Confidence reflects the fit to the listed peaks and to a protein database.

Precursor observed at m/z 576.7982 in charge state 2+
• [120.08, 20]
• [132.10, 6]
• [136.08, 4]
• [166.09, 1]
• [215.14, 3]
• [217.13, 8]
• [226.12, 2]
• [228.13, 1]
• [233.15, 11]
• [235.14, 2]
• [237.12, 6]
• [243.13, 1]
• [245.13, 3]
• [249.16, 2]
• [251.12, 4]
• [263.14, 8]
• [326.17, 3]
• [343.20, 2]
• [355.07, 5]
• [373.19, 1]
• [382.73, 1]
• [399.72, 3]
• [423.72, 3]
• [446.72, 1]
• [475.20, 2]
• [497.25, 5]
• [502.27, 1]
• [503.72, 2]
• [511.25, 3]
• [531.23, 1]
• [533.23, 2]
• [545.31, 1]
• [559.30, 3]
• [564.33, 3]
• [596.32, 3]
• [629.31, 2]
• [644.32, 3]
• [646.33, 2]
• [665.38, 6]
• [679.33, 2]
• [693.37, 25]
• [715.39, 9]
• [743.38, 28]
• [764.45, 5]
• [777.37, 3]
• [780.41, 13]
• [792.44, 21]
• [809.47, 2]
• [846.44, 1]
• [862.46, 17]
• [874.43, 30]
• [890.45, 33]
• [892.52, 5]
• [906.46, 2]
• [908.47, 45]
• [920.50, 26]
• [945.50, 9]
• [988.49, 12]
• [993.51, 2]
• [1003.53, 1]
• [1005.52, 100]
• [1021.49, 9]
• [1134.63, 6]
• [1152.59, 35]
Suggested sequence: FPQDRVFML [very high, 99%]
Bond coverage: 8 of 8
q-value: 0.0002
Protein: Dual E2 ubiquitin-conjugating enzyme/E3 ubiquitin-protein ligase BIRC6 (BIRC6, Q9NR09)
Protein positions: 2112-2120
Species: Homo sapiens
Precursor neutral mass: 1151.582 Da
Ions assigned:
• [120.08, 20] <Imm-F>
• [132.10, 6] <y1>
• [136.08, 4] <n/a>
• [166.09, 1] <n/a>
• [215.14, 3] <n/a>
• [217.13, 8] <a2>
• [226.12, 2] <PQ internal>
• [228.13, 1] <n/a>
• [233.15, 11] <n/a>
• [235.14, 2] <n/a>
• [237.12, 6] <n/a>
• [243.13, 1] <n/a>
• [245.13, 3] <b2>
• [249.16, 2] <n/a>
• [251.12, 4] <n/a>
• [263.14, 8] <y2>
• [326.17, 3] <n/a>
• [343.20, 2] <n/a>
• [355.07, 5] <n/a>
• [373.19, 1] <b3>
• [382.73, 1] <n/a>
• [399.72, 3] <n/a>
• [423.72, 3] <n/a>
• [446.72, 1] <n/a>
• [475.20, 2] <n/a>
• [497.25, 5] <n/a>
• [502.27, 1] <n/a>
• [503.72, 2] <n/a>
• [511.25, 3] <b8^2>
• [531.23, 1] <n/a>
• [533.23, 2] <n/a>
• [545.31, 1] <n/a>
• [559.30, 3] <n/a>
• [564.33, 3] <n/a>
• [596.32, 3] <PQDRV internal>
• [629.31, 2] <n/a>
• [644.32, 3] <b5>
• [646.33, 2] <n/a>
• [665.38, 6] <y5>
• [679.33, 2] <n/a>
• [693.37, 25] <n/a>
• [715.39, 9] <a6>
• [743.38, 28] <b6>
• [764.45, 5] <n/a>
• [777.37, 3] <n/a>
• [780.41, 13] <y6>
• [792.44, 21] <n/a>
• [809.47, 2] <n/a>
• [846.44, 1] <n/a>
• [862.46, 17] <a7>
• [874.43, 30] <n/a>
• [890.45, 33] <b7>
• [892.52, 5] <n/a>
• [906.46, 2] <n/a>
• [908.47, 45] <y7>
• [920.50, 26] <n/a>
• [945.50, 9] <n/a>
• [988.49, 12] <y8-NH3>
• [993.51, 2] <n/a>
• [1003.53, 1] <n/a>
• [1005.52, 100] <y8>
• [1021.49, 9] <b8>
• [1134.63, 6] <n/a>
• [1152.59, 35] <p>

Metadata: This one is from Homo sapiens. Sample conditions: material: primary tumor tissue (large intestine); clinical group: colorectal adenocarcinoma; extract: HLA class I peptides (W6/32 immunoprecipitation). No protease step here; the peptides were measured undigested. Spectrometer: Orbitrap Ascend.